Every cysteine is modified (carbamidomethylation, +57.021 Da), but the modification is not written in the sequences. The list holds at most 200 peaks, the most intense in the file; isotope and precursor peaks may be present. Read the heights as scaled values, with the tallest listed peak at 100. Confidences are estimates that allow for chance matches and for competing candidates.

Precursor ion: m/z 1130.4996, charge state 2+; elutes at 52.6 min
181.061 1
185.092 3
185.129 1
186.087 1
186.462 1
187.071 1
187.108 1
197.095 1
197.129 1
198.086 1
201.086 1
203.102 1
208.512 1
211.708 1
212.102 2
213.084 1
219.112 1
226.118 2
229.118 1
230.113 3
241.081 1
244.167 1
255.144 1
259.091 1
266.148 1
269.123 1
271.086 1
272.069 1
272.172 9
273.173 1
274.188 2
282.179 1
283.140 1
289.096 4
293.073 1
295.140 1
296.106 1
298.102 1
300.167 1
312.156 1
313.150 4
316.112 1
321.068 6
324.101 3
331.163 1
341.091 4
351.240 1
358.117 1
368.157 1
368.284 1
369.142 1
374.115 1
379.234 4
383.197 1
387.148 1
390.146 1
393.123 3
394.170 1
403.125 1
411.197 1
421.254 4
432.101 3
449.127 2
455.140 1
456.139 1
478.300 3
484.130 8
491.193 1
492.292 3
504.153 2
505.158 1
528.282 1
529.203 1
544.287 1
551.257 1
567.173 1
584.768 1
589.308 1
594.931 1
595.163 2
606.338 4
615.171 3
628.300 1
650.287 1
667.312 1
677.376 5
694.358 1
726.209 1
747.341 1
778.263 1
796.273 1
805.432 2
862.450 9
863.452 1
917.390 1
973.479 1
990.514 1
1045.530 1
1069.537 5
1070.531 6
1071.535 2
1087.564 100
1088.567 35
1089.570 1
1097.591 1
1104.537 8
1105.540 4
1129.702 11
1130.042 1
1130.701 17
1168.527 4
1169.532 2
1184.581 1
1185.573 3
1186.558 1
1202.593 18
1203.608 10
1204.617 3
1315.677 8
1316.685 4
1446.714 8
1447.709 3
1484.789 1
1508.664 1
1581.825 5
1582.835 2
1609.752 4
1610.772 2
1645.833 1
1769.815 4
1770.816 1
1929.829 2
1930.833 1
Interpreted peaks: 274.188 y2+ +VR; 421.254 y3+ +F; 492.292 y4+ +A; 606.338 y5+ +N; 677.376 y6+ +A; 805.432 y7+ +Q; 862.450 y8+ +G; 990.514 y9+ +Q; 1087.564 y10+ +P; 544.287 y10++; 1202.593 y11+ +D; 1315.677 y12+ +I; 1446.714 y13+ +M; 1769.815 y15+ +CY; 1929.829 y16+ +C; 203.102 b2+ +TT; 331.163 b3+ +Q; 491.193 b4+ +C; 589.308 y5-NH3+; 973.479 y9-NH3+; 1070.531 y10-NH3+; 1184.581 y11-H2O+; 1185.573 y11-NH3+; 185.092 b2-H2O+; 313.150 b3-H2O+; 796.273 b6-H2O+; 186.087 internal QG; 212.102 internal TQ-H2O; 219.112 internal AF; 226.118 internal PQ; 229.118 internal ID; 230.113 internal TQ; 283.140 internal PQG; 289.096 internal QC; 293.073 internal CC-CO; 296.106 internal CY-CO; 321.068 internal CC; 324.101 internal CY; 390.146 internal TQC; 411.197 internal PQGQ; 449.127 internal QCC; 455.140 internal CYM; 484.130 internal CCY; 615.171 internal CCYM; 863.452 y8+ isotope; 1071.535 y10-NH3+ isotope; 1088.567 y10+ isotope; 1089.570 y10+ 2nd isotope; 1316.685 y12+ isotope; 1447.709 y13+ isotope; 1770.816 y15+ isotope; 1930.833 y16+ isotope
First choice: TTQCCYMIDPQGQANAFVR 0.99
Error: -1.1 ppm; Share of listed intensity explained: 65%; Backbone bonds with an ion: 15 of 18; Protein's organism: Leishmania mexicana; Precursor neutral mass: 2258.985 Da

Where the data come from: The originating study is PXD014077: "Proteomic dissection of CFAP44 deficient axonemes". The sample under study is from Leishmania mexicana MHOM/GT/2001/U1103. Recorded for this sample: strain: MHOM/GT/2001/U1103 Cas9 T7; material: flagellar skeletons (axonemes) of promastigotes; genotype: parental (Cas9 T7); extract: detergent- and salt-insoluble flagellar skeleton fraction. Protease for the digest: trypsin. The spectra come from Q Exactive, and fragmentation was by HCD.